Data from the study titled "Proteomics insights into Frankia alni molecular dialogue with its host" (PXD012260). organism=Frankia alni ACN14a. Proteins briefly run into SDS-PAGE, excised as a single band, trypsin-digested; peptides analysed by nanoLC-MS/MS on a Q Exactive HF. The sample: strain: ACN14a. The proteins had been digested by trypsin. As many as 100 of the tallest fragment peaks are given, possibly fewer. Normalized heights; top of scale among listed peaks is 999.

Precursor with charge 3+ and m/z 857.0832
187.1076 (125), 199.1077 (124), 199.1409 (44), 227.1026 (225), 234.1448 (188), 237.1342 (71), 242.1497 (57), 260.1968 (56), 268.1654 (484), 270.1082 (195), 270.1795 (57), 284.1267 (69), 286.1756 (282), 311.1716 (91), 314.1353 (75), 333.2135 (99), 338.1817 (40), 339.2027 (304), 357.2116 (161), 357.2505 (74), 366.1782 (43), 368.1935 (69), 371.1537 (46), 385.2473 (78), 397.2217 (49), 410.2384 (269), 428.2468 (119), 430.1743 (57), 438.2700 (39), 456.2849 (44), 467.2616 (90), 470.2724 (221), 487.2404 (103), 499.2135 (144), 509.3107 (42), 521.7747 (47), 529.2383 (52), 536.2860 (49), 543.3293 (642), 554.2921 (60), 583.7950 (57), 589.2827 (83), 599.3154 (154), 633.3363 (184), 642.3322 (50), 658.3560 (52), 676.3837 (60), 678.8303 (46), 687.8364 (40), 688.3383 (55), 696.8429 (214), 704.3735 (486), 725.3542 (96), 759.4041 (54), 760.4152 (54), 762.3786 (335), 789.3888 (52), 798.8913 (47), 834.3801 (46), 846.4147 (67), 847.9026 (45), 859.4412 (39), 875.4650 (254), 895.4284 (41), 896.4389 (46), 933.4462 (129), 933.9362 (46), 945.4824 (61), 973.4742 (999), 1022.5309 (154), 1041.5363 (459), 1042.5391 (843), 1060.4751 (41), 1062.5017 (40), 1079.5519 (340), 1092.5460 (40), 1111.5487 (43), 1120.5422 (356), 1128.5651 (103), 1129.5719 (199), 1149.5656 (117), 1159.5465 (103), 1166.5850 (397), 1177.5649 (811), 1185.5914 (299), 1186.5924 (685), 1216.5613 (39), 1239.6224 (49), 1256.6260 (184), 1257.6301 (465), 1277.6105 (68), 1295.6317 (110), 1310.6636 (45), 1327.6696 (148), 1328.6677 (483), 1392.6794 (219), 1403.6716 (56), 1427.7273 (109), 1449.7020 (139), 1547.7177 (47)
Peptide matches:
* YLRAEAPGDFGPESGFLYEHVSK	99%
Mods: none
Molecular formula: C118H169N29O36
Precursor mass error: -0.3 ppm
Bond coverage: 15 of 22
Organism: Frankia alni
Fragment matches: {"234.14": "y2", "333.21": "y3", "470.27": "y4", "599.32": "y5", "762.38": "y6", "875.47": "y7", "1022.53": "y8", "1079.55": "y9", "1166.59": "y10", "583.80": "y10^2", "1295.63": "y11", "1392.68": "y12", "696.84": "y12^2", "1449.70": "y13", "725.35": "y13^2", "798.89": "y14^2", "933.45": "y17^2", "633.34": "b5", "704.37": "b6", "973.47": "b9", "487.24": "b9^2", "1120.54": "b10", "1177.56": "b11", "589.28": "b11^2", "1403.67": "b13", "1547.72": "b15", "847.90": "b16^2", "1149.57": "y10-NH3", "1277.61": "y11-H2O", "687.84": "y12-H2O^2", "1060.48": "y20-NH3^2", "1159.55": "b11-H2O", "895.43": "b17-H2O^2", "945.48": "a9", "1092.55": "a10", "199.11": "int(PE-CO)", "227.10": "int(PE)", "237.13": "int(HV)", "270.11": "int(PGD)", "284.13": "int(GPE)", "314.14": "int(PES)", "366.18": "int(EHV)", "371.15": "int(GPES)", "430.17": "int(YEH)", "529.24": "int(YEHV)", "688.34": "y12-H2O^2 M+1"}
Another precursor seems to contribute: VSVVAAGSPGQTDPWLK [z=2] - b2 187.11, y2 260.20, b3 286.18, b4 385.25, b5 456.28, y4 543.33, y5 658.36, y6 759.40, y9 1041.54, y10 1128.57, y11 1185.59, y12 1256.63, y13 1327.67